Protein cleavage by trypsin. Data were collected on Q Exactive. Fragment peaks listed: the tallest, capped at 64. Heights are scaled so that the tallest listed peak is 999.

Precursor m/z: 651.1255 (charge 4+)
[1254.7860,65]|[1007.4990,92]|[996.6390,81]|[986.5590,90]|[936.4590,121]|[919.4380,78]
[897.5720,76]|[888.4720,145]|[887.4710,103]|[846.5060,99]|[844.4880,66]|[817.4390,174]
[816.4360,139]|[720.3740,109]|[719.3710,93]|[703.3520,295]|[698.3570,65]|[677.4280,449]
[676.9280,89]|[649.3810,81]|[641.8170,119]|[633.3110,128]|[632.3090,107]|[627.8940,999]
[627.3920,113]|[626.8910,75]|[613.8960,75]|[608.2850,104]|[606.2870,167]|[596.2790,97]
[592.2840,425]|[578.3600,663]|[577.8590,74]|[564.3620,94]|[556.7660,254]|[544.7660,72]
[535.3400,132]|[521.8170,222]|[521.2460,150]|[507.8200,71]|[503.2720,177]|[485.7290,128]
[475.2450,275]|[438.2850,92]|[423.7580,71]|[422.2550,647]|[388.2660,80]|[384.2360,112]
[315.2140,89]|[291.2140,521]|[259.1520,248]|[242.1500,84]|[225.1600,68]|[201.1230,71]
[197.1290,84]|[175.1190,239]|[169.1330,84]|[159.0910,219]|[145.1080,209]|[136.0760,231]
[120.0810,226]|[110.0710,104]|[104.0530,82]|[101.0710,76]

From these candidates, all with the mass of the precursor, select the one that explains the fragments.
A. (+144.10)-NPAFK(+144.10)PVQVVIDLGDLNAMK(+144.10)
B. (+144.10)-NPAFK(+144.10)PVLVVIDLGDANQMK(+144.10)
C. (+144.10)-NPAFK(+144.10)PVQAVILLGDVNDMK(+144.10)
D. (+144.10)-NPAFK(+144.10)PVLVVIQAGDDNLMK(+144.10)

Option D: (+144.10)-NPAFK(+144.10)PVLVVIQAGDDNLMK(+144.10). Matches among the b and y ions: 7 for A, 10 for B, 6 for C and 14 for D.

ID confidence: 0.99
Explained peaks: 101.07: Q immonium; 104.05: M immonium; 120.08: F immonium; 145.11: cleaved tag; 169.13: internal-PV-CO; 197.13: internal-PV; 242.15: internal-IQ; 259.15: b1; 291.21: y1; 422.26: y2; 423.76: b5++; 521.82: b7++; 535.34: y3; 578.36: b8++; 627.89: b9++; 649.38: y4; 677.43: b10++; 846.51: b5; 919.44: y7-NH3; 936.46: y7; 1007.50: y8; 1254.79: b9